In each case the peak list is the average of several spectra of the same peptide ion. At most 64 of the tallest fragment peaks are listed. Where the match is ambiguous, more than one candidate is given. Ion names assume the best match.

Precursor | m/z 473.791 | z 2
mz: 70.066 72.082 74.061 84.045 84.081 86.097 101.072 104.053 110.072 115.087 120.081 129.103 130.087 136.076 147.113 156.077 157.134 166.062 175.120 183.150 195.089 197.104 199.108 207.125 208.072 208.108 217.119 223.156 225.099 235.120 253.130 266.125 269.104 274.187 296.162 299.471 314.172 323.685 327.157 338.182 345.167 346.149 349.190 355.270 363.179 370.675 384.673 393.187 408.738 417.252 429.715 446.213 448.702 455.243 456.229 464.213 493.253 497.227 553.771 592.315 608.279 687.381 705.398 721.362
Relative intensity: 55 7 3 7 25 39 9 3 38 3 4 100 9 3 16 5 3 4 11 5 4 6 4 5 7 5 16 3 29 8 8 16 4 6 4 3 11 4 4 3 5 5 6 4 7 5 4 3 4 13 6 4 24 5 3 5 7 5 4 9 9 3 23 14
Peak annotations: y1 147.11, y3 349.19, y4 464.21, y5 592.32, y6 705.40, y7 2+ 417.25, b3 355.27, y1-H2O 129.10, y1-NH3 130.09, y4-H2O 446.21, y6-H2O 687.38, y7-NH3 2+ 408.74, imm. K-NH3 84.08, imm. L/I 86.10, imm. M 104.05
ID: LKIKDAMK
Match confidence: secure
Chemical formula: C42H79N11O11S

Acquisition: The specimen is from Escherichia coli. These are HCD spectra.